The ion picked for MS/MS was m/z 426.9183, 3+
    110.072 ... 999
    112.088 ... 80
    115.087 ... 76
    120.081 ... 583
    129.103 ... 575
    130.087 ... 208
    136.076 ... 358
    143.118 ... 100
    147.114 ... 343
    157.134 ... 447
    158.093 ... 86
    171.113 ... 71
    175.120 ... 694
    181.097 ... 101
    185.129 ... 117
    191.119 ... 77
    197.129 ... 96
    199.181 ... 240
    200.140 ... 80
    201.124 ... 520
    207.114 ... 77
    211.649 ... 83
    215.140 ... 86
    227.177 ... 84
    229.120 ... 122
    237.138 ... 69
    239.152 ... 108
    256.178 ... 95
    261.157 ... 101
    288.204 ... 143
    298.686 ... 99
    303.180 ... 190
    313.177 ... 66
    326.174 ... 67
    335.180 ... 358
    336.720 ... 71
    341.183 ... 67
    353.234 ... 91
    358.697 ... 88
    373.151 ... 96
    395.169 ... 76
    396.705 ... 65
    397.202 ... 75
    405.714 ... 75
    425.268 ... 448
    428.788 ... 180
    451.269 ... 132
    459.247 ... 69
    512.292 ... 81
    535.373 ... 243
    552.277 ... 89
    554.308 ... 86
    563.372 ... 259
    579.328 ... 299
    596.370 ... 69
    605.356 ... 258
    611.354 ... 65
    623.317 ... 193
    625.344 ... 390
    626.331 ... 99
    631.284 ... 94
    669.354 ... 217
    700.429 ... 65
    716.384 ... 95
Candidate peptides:
* VRPPLHQYIR, 99%
PTMs: none | Molecular formula: C59H95N19O13 | Calculated monoisotopic mass: 1277.7357 Da | Share of listed intensity explained: 38% | Bonds covered: 7 of 9 | Observed mass: 1277.733 Da | Residues whose order the peaks leave open: V1-R2, P4-L5
Fragment annotation:
| m/z | ion |
|---|---|
| 110.072 | Imm-H |
| 112.088 | Imm-R-17 |
| 120.081 | b2-17^2 |
| 136.076 | Imm-Y |
| 158.093 | y1-17 |
| 175.120 | y1 |
| 239.152 | b2-17 |
| 256.178 | b2 |
| 288.204 | y2 |
| 353.234 | b3 |
| 358.697 | y5^2 |
| 451.269 | y3 |
| 512.292 | y8^2 |
| 535.373 | a5 |
| 563.372 | b5 |
| 579.328 | y4 |
| 700.429 | b6 |
| 716.384 | y5 |

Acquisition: The proteins underwent trypsin digestion. How were the ions fragmented? By HCD.